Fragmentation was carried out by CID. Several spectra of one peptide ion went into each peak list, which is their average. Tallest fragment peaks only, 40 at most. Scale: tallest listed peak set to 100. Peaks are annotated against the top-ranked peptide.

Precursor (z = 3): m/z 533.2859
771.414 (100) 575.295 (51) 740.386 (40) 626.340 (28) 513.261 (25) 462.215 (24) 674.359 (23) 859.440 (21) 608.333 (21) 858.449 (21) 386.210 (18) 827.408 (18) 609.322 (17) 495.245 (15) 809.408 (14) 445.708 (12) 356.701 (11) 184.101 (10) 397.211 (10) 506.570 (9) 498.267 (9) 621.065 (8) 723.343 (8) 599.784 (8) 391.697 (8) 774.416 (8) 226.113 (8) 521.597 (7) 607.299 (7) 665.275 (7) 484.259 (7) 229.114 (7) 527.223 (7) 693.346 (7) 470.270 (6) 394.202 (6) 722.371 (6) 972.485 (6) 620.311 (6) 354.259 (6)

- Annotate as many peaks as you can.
  226.11 [b2-H2O]; 229.11 [internal ID]; 386.21 [y7²⁺]; 462.22 [y4]; 495.25 [b5-H2O]; 513.26 [b5]; 575.30 [y5]; 608.33 [b6-H2O]; 609.32 [b6-NH3]; 626.34 [b6]; 674.36 [y6]; 722.37 [b7-H2O]; 723.34 [b7-NH3]; 740.39 [b7]; 771.41 [y7]; 809.41 [b8-H2O]; 827.41 [b8]; 858.45 [y8]; 859.44 [y8 M+1]; 972.49 [y9]

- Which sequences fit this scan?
  DKTPALNSPVIDAEK, almost certain, 99%